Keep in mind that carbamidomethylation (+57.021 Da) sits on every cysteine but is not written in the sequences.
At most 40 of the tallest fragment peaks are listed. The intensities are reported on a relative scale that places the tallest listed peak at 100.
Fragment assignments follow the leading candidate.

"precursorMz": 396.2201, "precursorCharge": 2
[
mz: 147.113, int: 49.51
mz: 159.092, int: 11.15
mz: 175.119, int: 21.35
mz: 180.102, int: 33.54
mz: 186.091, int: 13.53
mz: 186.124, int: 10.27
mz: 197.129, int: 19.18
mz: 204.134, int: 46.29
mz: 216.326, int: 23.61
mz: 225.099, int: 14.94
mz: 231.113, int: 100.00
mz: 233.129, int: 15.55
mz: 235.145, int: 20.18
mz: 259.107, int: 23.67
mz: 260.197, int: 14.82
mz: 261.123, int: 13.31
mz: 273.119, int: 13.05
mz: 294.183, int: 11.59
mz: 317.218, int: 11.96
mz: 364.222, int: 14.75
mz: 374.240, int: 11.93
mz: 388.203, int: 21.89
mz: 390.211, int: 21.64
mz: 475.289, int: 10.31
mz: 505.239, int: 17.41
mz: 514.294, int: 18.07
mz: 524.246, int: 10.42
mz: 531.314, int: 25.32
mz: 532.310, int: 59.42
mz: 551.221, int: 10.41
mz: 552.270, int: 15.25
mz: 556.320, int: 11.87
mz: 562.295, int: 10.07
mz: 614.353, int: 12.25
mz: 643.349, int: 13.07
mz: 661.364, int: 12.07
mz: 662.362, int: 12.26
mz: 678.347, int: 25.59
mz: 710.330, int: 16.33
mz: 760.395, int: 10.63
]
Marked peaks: y1 at 147.113; y2-H2O at 186.124; b2-CH4SO at 197.129; y2 at 204.134; a2 at 233.129; b2 at 261.123; y3 at 317.218; precursor-CH4SO²⁺ at 364.222; y5-NH3 at 514.294; y5 at 531.314; y6-CH4SO at 614.353; y6 at 678.347
Matches:
#1 LM[Oxidation]DVIGK (confident)
Modifications: oxidation on M2
Calculated mass: 790.4259 Da
Precursor error: -0.3 ppm
Intensity explained: 32%
Stretches of unproven order: D3-V4

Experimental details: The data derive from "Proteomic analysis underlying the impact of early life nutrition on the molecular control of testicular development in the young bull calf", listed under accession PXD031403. The material is from Bos taurus. Experimental condition: material: testes parenchyma. Digest: trypsin. Peptides were fragmented with HCD and the spectra were recorded on Q Exactive.